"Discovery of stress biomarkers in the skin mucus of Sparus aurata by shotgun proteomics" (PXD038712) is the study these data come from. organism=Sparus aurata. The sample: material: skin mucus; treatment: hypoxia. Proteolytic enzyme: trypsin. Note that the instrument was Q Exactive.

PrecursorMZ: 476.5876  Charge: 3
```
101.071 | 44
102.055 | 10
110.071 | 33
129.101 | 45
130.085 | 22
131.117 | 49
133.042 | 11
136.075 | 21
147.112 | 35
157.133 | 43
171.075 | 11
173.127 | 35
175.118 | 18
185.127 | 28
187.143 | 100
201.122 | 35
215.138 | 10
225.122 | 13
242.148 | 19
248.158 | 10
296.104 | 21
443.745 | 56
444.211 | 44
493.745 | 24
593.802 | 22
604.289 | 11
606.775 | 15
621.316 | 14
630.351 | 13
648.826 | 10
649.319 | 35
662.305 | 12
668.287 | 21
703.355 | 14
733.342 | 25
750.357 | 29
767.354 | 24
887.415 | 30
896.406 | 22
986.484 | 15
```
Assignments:
147.112	y(1) +K
248.158	y(2) +T
621.316	y(6)
750.357	y(7) +E
887.415	y(8) +H
444.211	y(8)++
986.484	y(9) +V
493.745	y(9)++
593.802	y(11)++ +TV
242.148	b(2) +LQ
129.101	y(1)-H2O
130.085	y(1)-NH3
604.289	y(6)-NH3
648.826	y(12)-H2O++
649.319	y(12)-NH3++
225.122	b(2)-NH3
101.071	imm(Q)
102.055	imm(E)
110.071	imm(H)
Peptide call: LQTVVHENATSTK
Reliability: 0.99
Runners-up: n/a
Modified residues: none
Chemical formula: C60H102N18O22
Theoretical neutral mass: 1426.7416 Da
Precursor mass error: -0.4 ppm
Intensity explained: 44%
Cleavages seen: 7 of 12
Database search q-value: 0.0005